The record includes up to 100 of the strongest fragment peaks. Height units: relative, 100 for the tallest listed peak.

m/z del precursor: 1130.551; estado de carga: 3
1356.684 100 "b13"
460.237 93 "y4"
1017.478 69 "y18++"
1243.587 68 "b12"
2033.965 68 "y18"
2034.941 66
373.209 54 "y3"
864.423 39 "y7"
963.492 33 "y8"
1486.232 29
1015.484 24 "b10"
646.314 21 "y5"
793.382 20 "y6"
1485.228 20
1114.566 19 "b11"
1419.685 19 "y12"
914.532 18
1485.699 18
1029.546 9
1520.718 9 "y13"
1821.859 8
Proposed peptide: GDWGKGSVDLVEIPTADETNDNIVAFWSPEK
Assignment confidence: 90%
Elemental formula: C151H225N37O52 | Cleavages seen: 12 of 30 | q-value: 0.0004 | Measured neutral mass: 3388.631 Da | Residues whose order the peaks leave open: G1-L10, P14-E18, N20-I23, P29-K31

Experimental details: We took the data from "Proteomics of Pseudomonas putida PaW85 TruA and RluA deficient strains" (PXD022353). The sample was sourced from Pseudomonas putida KT2440. Experimental condition: strain: PaW85 (KT2440 isogenic); material: whole cells; genotype: wild type; medium: M9 glucose + casamino acids; time: mid-log phase. enzyme=trypsin. Spectra were acquired on LTQ Orbitrap XL.